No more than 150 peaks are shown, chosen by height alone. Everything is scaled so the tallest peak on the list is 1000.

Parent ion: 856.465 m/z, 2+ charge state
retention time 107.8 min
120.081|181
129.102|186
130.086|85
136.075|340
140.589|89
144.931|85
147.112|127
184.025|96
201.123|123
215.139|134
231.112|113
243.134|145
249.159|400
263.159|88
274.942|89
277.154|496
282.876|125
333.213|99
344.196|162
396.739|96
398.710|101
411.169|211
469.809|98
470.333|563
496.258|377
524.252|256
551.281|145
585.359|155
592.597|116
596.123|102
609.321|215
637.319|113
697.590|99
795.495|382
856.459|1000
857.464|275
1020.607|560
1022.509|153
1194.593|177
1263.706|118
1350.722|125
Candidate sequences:
* FTISDQPQPIDPLLK, probability 99%
Modified residues: none; Calculated mass: 1710.9192 Da; Intensity explained: 32%; Backbone bonds with an ion: 6 of 14; Protein: Cullin-associated and neddylation-dissociated 1 (CAND1, A0A671W972); Organism: Sparus aurata; Order not fixed by the main ion series: F1-I3, S4-Q6, P7-Q8, P9-I10, P12-L14
What each peak is: 120.081 -> immonium F; 129.102 -> y1-H2O+; 130.086 -> y1-NH3+; 147.112 -> y1+; 231.112 -> b2-H2O+; 344.196 -> b3-H2O+; 470.333 -> y4+; 551.281 -> internal-PQPID; 585.359 -> y5+; 795.495 -> y7+; 1020.607 -> y9+; 1350.722 -> y12+

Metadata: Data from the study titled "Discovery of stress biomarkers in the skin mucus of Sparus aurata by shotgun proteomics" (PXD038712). Material from Sparus aurata was analysed. Proteolytic enzyme: trypsin. What were the spectra measured on? Q Exactive.